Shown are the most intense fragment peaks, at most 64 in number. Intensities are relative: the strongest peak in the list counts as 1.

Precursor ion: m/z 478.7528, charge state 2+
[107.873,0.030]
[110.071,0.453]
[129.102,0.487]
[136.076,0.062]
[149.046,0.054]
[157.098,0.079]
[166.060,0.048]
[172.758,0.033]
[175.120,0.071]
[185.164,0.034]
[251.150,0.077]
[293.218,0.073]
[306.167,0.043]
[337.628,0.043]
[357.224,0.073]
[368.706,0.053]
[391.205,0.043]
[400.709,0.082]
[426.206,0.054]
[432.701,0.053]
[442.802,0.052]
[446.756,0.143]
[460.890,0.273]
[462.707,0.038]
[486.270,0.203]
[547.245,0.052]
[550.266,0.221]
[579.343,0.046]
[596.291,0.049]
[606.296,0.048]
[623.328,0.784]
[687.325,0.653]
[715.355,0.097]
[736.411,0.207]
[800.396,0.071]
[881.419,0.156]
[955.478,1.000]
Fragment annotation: 175.120: y1 +R; 550.266: y4 +EM(ox)V; 687.325: y5 +H; 400.709: y6²⁺ +I; 157.098: b2 +GV; 357.224: y3-CH4SO; 486.270: y4-CH4SO; 623.328: y5-CH4SO; 736.411: y6-CH4SO; 368.706: y6-CH4SO²⁺; 129.102: a2; 446.756: p-CH4SO²⁺; 110.071: H immonium
Assignment: GVIHEM(ox)VR, 0.98
Modified residues: oxidation on M6
Mass error: +0.1 ppm
Bonds covered: 4 of 7

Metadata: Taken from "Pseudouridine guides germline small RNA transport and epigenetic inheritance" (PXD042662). Source species: Arabidopsis thaliana. Anti-GFP magnetic bead co-IP from GFP-NHP2 or Col-0 tissue; in-solution trypsin digestion (TCEP, MMTS); Evosep One 88 min gradient on C18 column; Orbitrap Exploris 480, positive mode DDA, HCD. The protein sample was treated with trypsin for digestion. What were the spectra measured on? Orbitrap Exploris 480.